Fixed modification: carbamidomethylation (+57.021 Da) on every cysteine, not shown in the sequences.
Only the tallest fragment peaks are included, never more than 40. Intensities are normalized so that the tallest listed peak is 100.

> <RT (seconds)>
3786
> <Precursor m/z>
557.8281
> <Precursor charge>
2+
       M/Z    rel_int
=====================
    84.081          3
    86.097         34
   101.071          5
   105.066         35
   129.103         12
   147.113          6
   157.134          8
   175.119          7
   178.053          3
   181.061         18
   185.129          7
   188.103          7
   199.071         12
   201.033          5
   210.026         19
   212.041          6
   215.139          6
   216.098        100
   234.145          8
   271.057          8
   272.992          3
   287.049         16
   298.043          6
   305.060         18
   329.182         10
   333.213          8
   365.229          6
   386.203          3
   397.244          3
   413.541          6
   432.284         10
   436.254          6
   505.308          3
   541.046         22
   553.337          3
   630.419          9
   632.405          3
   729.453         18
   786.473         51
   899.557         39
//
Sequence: SQLGPTVVVSK
Conf.: near certain, 99%
Mods: none; Formula: C49H87N13O16; Theoretical neutral mass: 1113.6394 Da; Mass error: +2.0 ppm; Matched intensity: 62%; Bonds covered: 8 of 10; Precursor neutral mass: 1113.642 Da
Fragment ions: b_2 216.10, y_8 786.47, y_9 899.56, immonium L/I 86.10, y_7 729.45, b_2-NH3 199.07, y_1-H2O 129.10, b_3 329.18, y_4 432.28, y_2 234.15, y_3 333.21, a_2 188.10, y_7^2 365.23, y_1 147.11, immonium Q 101.07, int(PTVV) 397.24, y_6 632.41, immonium K-NH3 84.08, y_10-H2O^2 505.31, b_4 386.20

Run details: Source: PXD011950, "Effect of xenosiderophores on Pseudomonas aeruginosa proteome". The sample under study is from Pseudomonas aeruginosa PAO1. The sample: strain: PAO1; material: cell lysate; medium: iron-starvation medium. Digest: trypsin. Run on Q Exactive.